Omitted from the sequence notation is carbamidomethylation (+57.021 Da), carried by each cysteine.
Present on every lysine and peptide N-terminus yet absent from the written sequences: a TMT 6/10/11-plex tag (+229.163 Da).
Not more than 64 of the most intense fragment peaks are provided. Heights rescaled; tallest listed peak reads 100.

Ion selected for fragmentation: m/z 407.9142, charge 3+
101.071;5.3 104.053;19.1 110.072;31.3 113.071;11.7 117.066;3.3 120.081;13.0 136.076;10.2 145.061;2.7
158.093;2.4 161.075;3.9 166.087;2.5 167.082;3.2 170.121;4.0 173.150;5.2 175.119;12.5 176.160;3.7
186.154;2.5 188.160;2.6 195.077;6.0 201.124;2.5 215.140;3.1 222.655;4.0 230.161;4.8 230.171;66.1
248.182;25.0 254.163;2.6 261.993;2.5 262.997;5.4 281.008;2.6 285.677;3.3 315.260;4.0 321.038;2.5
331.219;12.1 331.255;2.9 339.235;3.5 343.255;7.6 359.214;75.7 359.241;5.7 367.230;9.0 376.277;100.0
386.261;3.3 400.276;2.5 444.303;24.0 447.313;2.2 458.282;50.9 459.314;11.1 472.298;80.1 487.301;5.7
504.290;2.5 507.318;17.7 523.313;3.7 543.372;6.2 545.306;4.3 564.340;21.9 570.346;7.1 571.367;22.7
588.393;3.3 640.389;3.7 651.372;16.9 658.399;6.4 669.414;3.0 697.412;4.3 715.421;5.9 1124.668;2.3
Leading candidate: EIVSGMK [99%]
Calculated mass: 1220.7204 Da
Matched intensity: 61%
Cleavages seen: 6 of 6
From protein: Rho GDP-dissociation inhibitor 1 (ARHGDIA, P52565)
Neutral mass: 1220.721 Da
Residues the ladder does not order: none
Ions assigned: 104.05: Imm-M, 117.07: internal SG-28, 145.06: internal SG, 230.17: cleaved tag, 254.16: y_2^2+, 331.22: a_1, 359.21: b_1, 376.28: y_1, 444.30: a_2, 472.30: b_2, 507.32: y_2, 543.37: a_3, 564.34: y_3, 571.37: b_3, 640.39: b_4-18, 651.37: y_4, 658.40: b_4, 697.41: b_5-18, 715.42: b_5

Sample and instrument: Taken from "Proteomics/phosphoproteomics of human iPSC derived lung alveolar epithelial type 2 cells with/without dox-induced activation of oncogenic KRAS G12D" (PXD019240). Organism(s): Homo sapiens. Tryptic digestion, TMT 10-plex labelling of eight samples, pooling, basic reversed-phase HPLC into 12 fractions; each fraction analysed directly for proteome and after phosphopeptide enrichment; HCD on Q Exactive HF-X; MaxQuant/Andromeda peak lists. Recorded for this sample: strain: iPSC line with NKX2-1 GFP and SFTPC tdTomato reporters; material: iPSC-derived alveolar epithelial type 2 cells; genotype: doxycycline-inducible KRAS G12D in AAVS1; extract: whole proteome; tmt mix: doxycycline vs vehicle. Peptides were produced with trypsin as the protease. Acquired on Q Exactive HF-X. Fragments with a clear isotope pattern were recalculated as singly charged ions.